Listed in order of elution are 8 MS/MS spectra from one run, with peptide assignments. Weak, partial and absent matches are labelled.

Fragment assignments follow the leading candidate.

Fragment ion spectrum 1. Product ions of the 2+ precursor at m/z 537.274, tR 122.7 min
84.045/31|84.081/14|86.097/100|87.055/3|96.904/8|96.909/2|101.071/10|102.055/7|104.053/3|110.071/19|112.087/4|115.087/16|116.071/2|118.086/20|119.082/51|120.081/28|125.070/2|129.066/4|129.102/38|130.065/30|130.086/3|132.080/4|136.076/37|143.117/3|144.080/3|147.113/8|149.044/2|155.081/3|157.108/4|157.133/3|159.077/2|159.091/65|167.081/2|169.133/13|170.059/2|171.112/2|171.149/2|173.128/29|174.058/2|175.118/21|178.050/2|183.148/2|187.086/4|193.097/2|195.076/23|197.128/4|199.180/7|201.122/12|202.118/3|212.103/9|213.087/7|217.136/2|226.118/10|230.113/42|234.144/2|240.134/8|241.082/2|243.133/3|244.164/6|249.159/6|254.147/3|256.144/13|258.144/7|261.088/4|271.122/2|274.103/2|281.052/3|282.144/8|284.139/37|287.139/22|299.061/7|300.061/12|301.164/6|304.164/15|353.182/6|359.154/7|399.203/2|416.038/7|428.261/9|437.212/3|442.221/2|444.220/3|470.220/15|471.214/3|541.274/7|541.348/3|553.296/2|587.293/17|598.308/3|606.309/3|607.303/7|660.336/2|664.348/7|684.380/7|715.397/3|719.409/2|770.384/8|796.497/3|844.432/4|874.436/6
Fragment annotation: {"118.086": "y1 +V", "304.164": "y2 +W", "587.293": "y4 +PW", "715.397": "y5 +K", "844.432": "y6 +E", "230.113": "b2 +TQ", "359.154": "b3 +E", "770.384": "b6 +KPW", "212.103": "b2-H2O", "213.087": "b2-NH3", "470.220": "b4-NH3", "284.139": "b5-NH3++", "202.118": "a2", "541.274": "internal EKPW", "598.308": "internal KPWW", "84.045": "immonium E-H2O", "84.081": "immonium K-NH3", "101.071": "immonium Q", "102.055": "immonium E", "159.091": "immonium W"}
Ranked matches:
#1 TQEKPWWV | high, 99%
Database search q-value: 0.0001

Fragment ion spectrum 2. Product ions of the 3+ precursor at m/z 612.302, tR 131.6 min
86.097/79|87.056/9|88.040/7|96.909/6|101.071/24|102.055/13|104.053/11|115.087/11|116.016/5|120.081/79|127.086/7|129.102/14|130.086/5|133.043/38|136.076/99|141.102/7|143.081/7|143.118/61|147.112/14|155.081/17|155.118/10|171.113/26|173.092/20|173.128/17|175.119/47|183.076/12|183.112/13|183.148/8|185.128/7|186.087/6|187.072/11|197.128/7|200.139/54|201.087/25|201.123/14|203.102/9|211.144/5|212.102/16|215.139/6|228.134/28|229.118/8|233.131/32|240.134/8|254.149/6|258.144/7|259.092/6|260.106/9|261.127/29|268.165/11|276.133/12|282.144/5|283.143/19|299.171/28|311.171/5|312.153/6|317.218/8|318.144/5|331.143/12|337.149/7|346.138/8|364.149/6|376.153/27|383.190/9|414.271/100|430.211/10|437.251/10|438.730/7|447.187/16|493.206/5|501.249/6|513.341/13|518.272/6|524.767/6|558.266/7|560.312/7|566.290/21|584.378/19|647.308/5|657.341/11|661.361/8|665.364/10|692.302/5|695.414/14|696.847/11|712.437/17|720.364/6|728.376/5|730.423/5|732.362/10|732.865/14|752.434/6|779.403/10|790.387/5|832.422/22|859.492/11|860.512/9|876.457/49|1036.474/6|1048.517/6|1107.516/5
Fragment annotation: {"175.119": "y1 +R", "437.251": "y3 +YV", "566.290": "y4 +E", "665.364": "y5 +V", "779.403": "y6 +N", "876.457": "y7 +P", "438.730": "y7++", "1036.474": "y8 +C[Carbamidomethyl]", "1107.516": "y9 +A", "228.134": "b2 +NI", "299.171": "b3 +A", "430.211": "b4 +M", "558.266": "b5 +Q", "657.341": "b6 +V", "728.376": "b7 +A", "282.144": "b3-NH3", "87.056": "a1", "200.139": "a2", "311.171": "internal PNV", "331.143": "internal AMQ", "86.097": "immonium L/I", "101.071": "immonium Q", "102.055": "immonium E", "104.053": "immonium M", "133.043": "immonium C(cam)", "136.076": "immonium Y"}
Ranked matches:
#1 NIAMQVAAC[Carbamidomethyl]PNVEYVR | high, 99%
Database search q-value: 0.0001

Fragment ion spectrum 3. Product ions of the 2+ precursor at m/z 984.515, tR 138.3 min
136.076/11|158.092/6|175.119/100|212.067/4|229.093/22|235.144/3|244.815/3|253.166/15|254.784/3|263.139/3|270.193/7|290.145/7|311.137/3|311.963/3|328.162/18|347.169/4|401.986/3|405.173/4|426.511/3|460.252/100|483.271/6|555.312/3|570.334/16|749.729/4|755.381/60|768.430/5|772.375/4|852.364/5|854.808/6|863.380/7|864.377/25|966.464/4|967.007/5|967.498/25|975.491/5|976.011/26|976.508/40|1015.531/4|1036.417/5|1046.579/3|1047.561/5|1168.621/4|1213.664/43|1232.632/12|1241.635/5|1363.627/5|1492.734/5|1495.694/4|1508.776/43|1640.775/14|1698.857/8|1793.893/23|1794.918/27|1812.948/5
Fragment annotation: {"175.119": "y1 +R", "290.145": "y2 +D", "347.169": "y3 +G", "460.252": "y4 +I", "1015.531": "y9", "1213.664": "y11 +VV", "1698.857": "y16", "270.193": "b2 +LR", "755.381": "b7", "1508.776": "b14", "1793.893": "b17 +IGD", "158.092": "y1-NH3", "253.166": "b2-NH3", "976.011": "precursor-NH3++", "976.508": "precursor-NH3++ isotope"}
Ranked matches:
#1 LRGNAQDVVNVINDIGDR | fairly high, 90%
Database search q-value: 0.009

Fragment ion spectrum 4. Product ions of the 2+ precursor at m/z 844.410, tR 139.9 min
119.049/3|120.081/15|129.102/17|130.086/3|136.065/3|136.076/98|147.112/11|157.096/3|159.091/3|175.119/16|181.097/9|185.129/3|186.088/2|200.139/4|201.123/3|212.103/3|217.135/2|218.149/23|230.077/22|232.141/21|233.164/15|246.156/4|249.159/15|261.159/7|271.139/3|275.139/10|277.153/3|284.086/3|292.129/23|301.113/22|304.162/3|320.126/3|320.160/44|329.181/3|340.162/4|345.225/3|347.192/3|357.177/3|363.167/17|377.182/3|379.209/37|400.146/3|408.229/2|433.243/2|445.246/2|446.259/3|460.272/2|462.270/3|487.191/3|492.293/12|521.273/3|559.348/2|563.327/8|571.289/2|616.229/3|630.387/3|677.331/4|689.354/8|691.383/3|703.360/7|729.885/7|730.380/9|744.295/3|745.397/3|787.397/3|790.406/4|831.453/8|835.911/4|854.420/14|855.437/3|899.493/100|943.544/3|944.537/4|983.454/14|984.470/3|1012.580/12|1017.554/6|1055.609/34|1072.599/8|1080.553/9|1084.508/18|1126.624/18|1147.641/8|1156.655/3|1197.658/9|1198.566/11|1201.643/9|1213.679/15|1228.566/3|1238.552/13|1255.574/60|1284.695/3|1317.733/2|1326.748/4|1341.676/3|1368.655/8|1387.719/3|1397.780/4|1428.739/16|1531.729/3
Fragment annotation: {"147.112": "y1 +K", "218.149": "y2 +A", "347.192": "y3 +E", "460.272": "y4 +L", "703.360": "y6 +NE", "831.453": "y7 +K", "944.537": "y8 +L", "1072.599": "y9 +Q", "1201.643": "y10 +E", "1387.719": "y11 +W", "729.885": "y12++ +A", "787.397": "y13++ +D", "230.077": "b2 +ND", "301.113": "b3 +A", "487.191": "b4 +W", "616.229": "b5 +E", "744.295": "b6 +Q", "1228.566": "b10", "129.102": "y1-H2O", "130.086": "y1-NH3", "200.139": "y2-H2O", "201.123": "y2-NH3", "329.181": "y3-H2O", "284.086": "b3-NH3", "835.911": "precursor-NH3++", "159.091": "immonium W"}
Ranked matches:
#1 NDAWEQLKNELEAK | fairly high, 90%
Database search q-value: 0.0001

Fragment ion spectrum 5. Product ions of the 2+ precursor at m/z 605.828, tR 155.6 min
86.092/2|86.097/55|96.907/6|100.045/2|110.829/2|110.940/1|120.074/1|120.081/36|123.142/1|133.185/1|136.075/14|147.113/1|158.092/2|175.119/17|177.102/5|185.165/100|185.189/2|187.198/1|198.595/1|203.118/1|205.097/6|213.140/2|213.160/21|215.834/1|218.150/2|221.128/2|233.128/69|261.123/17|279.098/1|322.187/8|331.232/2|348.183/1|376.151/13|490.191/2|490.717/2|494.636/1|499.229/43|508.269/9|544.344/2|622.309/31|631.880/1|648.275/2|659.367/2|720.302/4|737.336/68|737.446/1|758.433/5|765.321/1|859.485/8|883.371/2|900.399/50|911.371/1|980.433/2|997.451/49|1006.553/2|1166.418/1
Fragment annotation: {"147.113": "y1 +K", "218.150": "y2 +A", "331.232": "y3 +L", "544.344": "y5 +NV", "659.367": "y6 +D", "758.433": "y7 +V", "859.485": "y8 +T", "1006.553": "y9 +F", "205.097": "b2 +FG", "177.102": "a2", "86.097": "immonium L/I", "120.081": "immonium F"}
Ranked matches:
#1 FGFTVDNVLAK | high, 99%
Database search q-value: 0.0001
Probably co-isolated: LVPYDNWFR, charge 2, m/z 605.31; its peaks: y1 175.119, b2 213.160, y2 322.187, y3 508.269, y4 622.309, y5 737.336, y6 900.399, y7 997.451

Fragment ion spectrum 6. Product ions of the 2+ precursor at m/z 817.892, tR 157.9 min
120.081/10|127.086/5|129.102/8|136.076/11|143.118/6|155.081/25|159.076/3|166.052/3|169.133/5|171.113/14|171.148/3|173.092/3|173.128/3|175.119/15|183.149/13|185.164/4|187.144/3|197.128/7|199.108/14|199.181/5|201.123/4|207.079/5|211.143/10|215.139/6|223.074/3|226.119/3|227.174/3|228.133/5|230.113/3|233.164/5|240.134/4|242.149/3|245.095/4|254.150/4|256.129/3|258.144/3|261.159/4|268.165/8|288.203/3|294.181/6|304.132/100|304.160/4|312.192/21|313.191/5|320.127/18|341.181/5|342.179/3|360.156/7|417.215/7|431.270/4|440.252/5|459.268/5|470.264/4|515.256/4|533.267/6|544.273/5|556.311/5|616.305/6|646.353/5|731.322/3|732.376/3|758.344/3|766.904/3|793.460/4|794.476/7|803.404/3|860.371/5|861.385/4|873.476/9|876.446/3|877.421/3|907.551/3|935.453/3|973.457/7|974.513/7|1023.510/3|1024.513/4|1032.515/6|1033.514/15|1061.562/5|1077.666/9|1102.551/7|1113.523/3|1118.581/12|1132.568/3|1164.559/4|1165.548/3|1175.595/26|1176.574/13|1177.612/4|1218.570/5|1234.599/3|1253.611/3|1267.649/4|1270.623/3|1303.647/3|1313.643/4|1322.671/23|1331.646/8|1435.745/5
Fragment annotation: {"207.079": "y2 +GM", "304.132": "y3 +P", "417.215": "y4 +L", "258.144": "b2 +EK", "1218.570": "b11", "1331.646": "b12 +L", "240.134": "b2-H2O", "341.181": "b3-CH4SO", "758.344": "b6-H2O", "860.371": "b7-NH3", "1267.649": "b12-CH4SO", "1313.643": "b12-H2O", "1303.647": "a12", "228.133": "internal GGL", "268.165": "internal LPG", "342.179": "internal GGLN"}
Ranked matches:
#1 EKM[Oxidation]EELTGGLNLPGM | fairly high, 90%
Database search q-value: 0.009

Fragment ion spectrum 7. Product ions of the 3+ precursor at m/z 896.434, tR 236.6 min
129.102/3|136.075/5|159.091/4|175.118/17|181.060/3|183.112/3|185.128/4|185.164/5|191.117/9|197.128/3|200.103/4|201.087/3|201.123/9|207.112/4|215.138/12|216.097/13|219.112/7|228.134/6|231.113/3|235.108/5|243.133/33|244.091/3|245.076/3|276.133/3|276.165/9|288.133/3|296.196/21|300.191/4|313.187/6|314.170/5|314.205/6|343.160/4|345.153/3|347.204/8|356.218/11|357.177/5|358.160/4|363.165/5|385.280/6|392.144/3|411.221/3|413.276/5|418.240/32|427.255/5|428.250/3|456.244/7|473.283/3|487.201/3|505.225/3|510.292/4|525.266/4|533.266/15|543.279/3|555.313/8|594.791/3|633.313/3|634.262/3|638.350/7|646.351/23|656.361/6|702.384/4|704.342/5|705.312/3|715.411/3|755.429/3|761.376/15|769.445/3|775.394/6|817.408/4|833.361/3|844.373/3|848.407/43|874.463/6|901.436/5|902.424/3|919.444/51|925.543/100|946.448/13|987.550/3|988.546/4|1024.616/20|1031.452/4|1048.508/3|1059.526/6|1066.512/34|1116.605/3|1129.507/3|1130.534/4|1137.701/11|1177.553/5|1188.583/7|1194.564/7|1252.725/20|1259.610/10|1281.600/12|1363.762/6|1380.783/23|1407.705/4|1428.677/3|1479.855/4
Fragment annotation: {"175.118": "y1 +R", "276.165": "y2 +T", "347.204": "y3 +A", "418.240": "y4 +A", "533.266": "y5 +D", "646.351": "y6 +L", "761.376": "y7 +D", "848.407": "y8 +S", "919.444": "y9 +A", "1066.512": "y10 +F", "1194.564": "y11 +Q", "1281.600": "y12 +S", "1428.677": "y13 +F", "243.133": "b2 +LE", "356.218": "b3 +L", "427.255": "b4 +A", "555.313": "b5 +Q", "702.384": "b6 +F", "817.408": "b7 +D", "946.448": "b8 +E", "1059.526": "b9 +L", "1188.583": "b10 +E", "1259.610": "b11 +A", "901.436": "y9-H2O", "902.424": "y9-NH3", "1048.508": "y10-H2O", "1177.553": "y11-NH3", "215.138": "a2", "185.128": "internal LA", "191.117": "internal AF-CO", "200.103": "internal AQ", "201.087": "internal EA", "207.112": "internal FS-CO", "216.097": "internal SQ", "219.112": "internal AF", "235.108": "internal FS", "245.076": "internal DE", "276.133": "internal QF", "313.187": "internal LAQ", "314.170": "internal ELA", "345.153": "internal FSQ-H2O", "358.160": "internal DEL", "363.165": "internal FSQ", "392.144": "internal FDE", "487.201": "internal DELE", "505.225": "internal FDEL"}
Ranked matches:
#1 LELAQFDELEAFSQFASDLDAATR | high, 99%
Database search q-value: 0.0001
Probably co-isolated: ISLVQDLVPILEQVAR, charge 2, m/z 897.03; its peaks: b2 201.123, b3 314.205, b4 413.276, y4 473.283, b6 656.361, y6 715.411, b7 769.445, y8 925.543, y9 1024.616, y10 1137.701, y11 1252.725, y12 1380.783, y13 1479.855

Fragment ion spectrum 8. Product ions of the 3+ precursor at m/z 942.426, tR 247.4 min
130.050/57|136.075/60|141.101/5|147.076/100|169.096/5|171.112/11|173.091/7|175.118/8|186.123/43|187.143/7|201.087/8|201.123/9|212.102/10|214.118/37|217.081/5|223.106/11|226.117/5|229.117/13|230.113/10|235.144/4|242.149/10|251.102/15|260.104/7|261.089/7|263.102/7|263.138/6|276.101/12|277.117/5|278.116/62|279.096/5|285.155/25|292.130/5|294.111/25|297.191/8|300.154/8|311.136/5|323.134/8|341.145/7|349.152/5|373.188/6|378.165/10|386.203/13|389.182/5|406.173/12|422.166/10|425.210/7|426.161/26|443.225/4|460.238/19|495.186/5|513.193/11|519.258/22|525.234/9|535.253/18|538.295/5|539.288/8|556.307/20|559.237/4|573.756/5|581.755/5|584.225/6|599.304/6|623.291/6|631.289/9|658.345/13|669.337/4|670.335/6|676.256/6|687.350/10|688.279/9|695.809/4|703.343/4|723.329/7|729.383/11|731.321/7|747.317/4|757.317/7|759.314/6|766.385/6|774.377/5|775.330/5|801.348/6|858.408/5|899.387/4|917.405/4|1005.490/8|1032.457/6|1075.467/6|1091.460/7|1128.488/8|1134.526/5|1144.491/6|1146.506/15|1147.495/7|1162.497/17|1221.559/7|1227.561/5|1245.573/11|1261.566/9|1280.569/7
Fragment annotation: {"147.076": "y1 +Q", "294.111": "y2 +M[Oxidation]", "422.166": "y4 +GA", "535.253": "y5 +I", "214.118": "b2 +NV", "285.155": "b3 +A", "386.203": "b4 +T", "443.225": "b5 +G", "556.307": "b6 +L", "687.350": "b7 +M", "774.377": "b8 +S", "1075.467": "b11 +ADD", "1146.506": "b12 +A", "1245.573": "b13 +V", "130.050": "y1-NH3", "230.113": "y2-CH4SO", "276.101": "y2-H2O", "425.210": "b5-H2O", "538.295": "b6-H2O", "669.337": "b7-H2O", "1128.488": "b12-H2O", "1227.561": "b13-H2O", "186.123": "a2", "171.112": "internal VA", "173.091": "internal AT", "201.087": "internal EA", "201.123": "internal VE-CO", "223.106": "internal SY-CO", "229.117": "internal VE", "235.144": "internal YV-CO", "242.149": "internal IGA", "251.102": "internal SY", "263.102": "internal FD", "263.138": "internal YV", "279.096": "internal DY", "300.154": "internal AVE", "311.136": "internal YF", "378.165": "internal DYV", "389.182": "internal GLMS", "426.161": "internal YFD", "513.193": "internal SYFD", "525.234": "internal FDYV", "136.075": "immonium Y"}
Ranked matches:
#1 NVATGLMSADDAVEAASYFDYVIGAM[Oxidation]Q | medium, 65%
#2 NVATGLM[Oxidation]SADDAVEAASYFDYVIGAMQ | very low, 35%
The site of the modification is ambiguous.

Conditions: Conditions of this sample: organism: cyanobacterial consortium (Candidatus Phormidium alkaliphilum with heterotrophic bacteria); material: cell pellet; treatment: 13C-bicarbonate (2% 13C); setting: stirred photobioreactor, 16:8 h light:dark. Digestion: trypsin. Spectra were recorded on Q Exactive using HCD fragmentation.